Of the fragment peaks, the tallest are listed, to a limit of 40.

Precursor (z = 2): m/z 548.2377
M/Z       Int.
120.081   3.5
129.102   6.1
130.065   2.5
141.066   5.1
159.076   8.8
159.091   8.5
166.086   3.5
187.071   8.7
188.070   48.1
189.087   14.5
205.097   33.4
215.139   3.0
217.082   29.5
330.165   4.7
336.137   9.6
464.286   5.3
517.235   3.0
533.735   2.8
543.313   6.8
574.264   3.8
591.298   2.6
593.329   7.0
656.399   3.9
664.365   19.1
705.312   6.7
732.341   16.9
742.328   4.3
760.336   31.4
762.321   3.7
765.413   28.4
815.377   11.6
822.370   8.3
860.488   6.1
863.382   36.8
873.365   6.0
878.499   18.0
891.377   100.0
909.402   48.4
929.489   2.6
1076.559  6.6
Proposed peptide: GESSRGWMW
Confidence in the match: secure, 99%
Mods: none; Precursor error: +0.4 ppm; Intensity explained: 56%; Bond coverage: 5 of 8; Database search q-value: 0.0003; Protein: Target of rapamycin complex subunit LST8 (MLST8, Q9BVC4); Residues: 266-274; Precursor neutral mass: 1094.461 Da
Peaks accounted for: 159.08 a2, 159.09 W immonium, 187.07 b2, 205.10 y1, 336.14 y2, 517.24 b5, 732.34 a7, 742.33 b7-H2O, 760.34 b7, 822.37 y6, 863.38 a8, 873.37 b8-H2O, 891.38 b8, 909.40 y7
Probable co-eluting peptide: SELTAEKLGF [z=2] - 166.09 y1, 217.08 b2, 330.17 b3, 464.29 y4, 593.33 y5, 664.37 y6, 765.41 y7, 878.50 y8, 929.49 b9

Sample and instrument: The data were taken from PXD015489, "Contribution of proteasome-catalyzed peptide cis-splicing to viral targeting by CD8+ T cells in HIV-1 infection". Derived from Homo sapiens. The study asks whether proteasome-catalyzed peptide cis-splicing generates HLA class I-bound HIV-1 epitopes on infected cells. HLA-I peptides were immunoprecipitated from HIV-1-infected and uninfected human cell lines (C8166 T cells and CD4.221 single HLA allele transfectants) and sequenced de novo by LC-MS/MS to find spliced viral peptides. Cells lysed, HLA-I complexes immunoprecipitated with W6/32, peptides acid-eluted, RP-HPLC fractionated (odd/even pools without beta2-microglobulin), label-free LC-MS/MS on Orbitrap Fusion Lumos with de novo sequencing. Conditions of this sample: strain: C8166; material: T cell line cells; treatment: uninfected; extract: HLA class I-bound peptides (W6/32 immunoprecipitation). No protease was used to prepare these peptides. Data acquired on Orbitrap Fusion Lumos.